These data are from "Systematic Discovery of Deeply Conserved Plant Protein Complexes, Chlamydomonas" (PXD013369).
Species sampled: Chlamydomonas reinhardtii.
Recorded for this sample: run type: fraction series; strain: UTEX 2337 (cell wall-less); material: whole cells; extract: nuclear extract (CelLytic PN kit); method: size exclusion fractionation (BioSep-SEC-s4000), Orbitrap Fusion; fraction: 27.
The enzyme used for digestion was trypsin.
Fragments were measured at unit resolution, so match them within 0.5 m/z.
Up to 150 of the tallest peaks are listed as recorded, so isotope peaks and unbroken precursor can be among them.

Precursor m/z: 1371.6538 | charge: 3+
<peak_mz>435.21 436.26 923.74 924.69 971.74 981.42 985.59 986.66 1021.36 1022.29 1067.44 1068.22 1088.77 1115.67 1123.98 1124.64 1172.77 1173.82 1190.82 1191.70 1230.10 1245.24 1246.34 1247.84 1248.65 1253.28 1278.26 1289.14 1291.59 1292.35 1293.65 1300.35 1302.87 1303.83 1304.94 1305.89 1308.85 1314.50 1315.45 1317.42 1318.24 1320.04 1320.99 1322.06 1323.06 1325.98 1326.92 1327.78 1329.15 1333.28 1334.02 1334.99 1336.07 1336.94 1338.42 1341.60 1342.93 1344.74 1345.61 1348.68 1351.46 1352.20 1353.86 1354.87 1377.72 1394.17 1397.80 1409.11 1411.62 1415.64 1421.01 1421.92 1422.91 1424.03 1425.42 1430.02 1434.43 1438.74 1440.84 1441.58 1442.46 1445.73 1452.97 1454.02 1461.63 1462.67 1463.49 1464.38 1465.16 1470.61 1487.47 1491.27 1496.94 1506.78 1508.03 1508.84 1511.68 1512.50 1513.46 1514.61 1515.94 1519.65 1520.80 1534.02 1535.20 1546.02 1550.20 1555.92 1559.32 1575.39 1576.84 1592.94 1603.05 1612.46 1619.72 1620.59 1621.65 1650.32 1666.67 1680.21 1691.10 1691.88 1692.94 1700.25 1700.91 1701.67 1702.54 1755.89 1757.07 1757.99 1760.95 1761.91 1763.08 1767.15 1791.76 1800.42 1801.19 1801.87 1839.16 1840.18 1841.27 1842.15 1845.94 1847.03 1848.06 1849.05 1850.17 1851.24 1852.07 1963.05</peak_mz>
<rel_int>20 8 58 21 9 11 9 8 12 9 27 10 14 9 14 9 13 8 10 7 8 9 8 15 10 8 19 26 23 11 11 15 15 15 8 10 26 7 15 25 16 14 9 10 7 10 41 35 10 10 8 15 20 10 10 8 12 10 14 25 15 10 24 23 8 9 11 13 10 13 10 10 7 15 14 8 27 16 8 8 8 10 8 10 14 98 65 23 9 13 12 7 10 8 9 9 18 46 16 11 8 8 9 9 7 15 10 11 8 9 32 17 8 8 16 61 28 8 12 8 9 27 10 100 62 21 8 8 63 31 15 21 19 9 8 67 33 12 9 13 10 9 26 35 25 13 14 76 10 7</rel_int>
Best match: GDAGLTSLC[Carbamidomethyl]SEVGLTASTFLTADPEFDKDEPALEEWLK (90%)
Modified residues: carbamidomethylation on C9
Precursor mass error: -1.6 ppm
Share of listed intensity explained: 17%
Bonds covered: 7 of 37
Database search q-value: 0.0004
Source protein: MI domain-containing protein (CHLRE_12g529950v5, A0A2K3D4R1)
Species: Chlamydomonas reinhardtii
Assigned peaks:
m/z 923.74: y15++
m/z 985.59: y8
m/z 1247.84: y21++ or b25++
m/z 1314.50: y36+++
m/z 1326.92: y23++
m/z 1461.63: b15
m/z 1462.67: y26++
m/z 1491.27: b29-H2O++
m/z 1511.68: y27++
m/z 1619.72: y13 or b17
m/z 1700.25: y30++
m/z 1845.94: y15
m/z 1847.03: y15 M+1